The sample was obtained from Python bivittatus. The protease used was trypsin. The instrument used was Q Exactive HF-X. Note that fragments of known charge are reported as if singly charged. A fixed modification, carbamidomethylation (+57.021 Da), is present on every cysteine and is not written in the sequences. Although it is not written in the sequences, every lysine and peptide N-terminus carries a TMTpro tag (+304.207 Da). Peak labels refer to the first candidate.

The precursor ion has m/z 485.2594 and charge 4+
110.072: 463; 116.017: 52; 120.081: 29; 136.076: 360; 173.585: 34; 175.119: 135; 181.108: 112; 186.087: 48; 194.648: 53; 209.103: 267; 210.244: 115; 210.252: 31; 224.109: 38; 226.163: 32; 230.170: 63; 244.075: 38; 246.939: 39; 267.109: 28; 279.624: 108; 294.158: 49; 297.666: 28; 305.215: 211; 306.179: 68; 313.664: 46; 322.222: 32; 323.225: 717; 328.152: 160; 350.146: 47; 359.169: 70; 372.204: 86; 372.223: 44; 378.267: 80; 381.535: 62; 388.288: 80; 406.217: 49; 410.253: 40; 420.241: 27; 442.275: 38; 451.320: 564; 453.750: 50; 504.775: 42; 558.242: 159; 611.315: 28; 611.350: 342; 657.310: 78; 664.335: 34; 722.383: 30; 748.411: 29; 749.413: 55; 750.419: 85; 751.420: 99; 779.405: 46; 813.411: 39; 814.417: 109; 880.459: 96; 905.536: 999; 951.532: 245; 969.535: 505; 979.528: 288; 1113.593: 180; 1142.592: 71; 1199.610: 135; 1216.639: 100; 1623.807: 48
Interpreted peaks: y1 +K 451.320; y1²⁺ 226.163; y2 +C 611.350; y2²⁺ 306.179; b1 +H 442.275; b4 +AHE 779.405; b5 +T 880.459; b5³⁺ 294.158; b6 +V 979.528; b7 +Y 1142.592; b7³⁺ 381.535; b8 +G 1199.610; b9²⁺ +Q 664.335; y2-NH3²⁺ 297.666; y3-NH3 722.383; a4 751.420; a6 951.532; imm. H 110.072; imm. Y 136.076; intact tag 305.215
Best match: HAHETVYGQCK - 99%
Molecular formula: C72[13C]14H134N20[15N]4O24S
Theoretical neutral mass: 1937.0075 Da
Mass error: +0.5 ppm
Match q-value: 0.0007
Species: Python bivittatus
Order taken from the database: A2-E4